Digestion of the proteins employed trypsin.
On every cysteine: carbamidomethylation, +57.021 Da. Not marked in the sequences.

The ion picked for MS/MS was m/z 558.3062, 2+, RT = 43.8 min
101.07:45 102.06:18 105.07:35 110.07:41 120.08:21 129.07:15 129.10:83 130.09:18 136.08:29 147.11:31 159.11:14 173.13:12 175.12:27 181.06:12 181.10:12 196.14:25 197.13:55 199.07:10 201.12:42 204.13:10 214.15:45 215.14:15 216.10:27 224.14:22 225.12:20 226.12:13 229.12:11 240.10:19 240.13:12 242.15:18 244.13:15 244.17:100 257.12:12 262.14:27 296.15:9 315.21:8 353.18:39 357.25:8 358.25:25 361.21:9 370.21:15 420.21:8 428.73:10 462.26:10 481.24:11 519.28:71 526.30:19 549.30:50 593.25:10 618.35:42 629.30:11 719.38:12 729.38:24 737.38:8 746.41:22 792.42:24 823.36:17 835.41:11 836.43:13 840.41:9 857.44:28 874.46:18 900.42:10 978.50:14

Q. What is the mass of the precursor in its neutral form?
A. From (m/z − 1.00728) × 2 we get 1114.598 Da.

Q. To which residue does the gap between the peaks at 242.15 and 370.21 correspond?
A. The peaks are 128.06 apart, matching glutamine (Q) with residue mass 128.06.

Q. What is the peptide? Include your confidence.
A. QLQQVGTVS(fo)K
Conf.: 90%
Close rivals: nothing close

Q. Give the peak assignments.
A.
129.10  y1-18
519.28  y5
549.30  parent-18^2+
101.07  a1
214.15  a2
201.12  int(TV)
618.35  y6
353.18  b3-17
147.11  y1
857.44  y8-17
262.14  y2
729.38  y7-17
224.14  b2-18
746.41  y7
225.12  b2-17
242.15  b2
874.46  y8
130.09  y1-17
370.21  b3
244.13  y2-18
257.12  int(QQ)
173.13  int(TV-28)
481.24  b4-17
462.26  y4
428.73  y8-18^2+
361.21  y3

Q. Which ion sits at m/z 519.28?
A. m/z 519.28 = y5; the last 5 residues (GTVSK), charge 1+.

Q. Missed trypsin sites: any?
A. Zero.

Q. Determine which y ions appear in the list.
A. y1, y2, y3, y4, y5, y6, y7 and y8.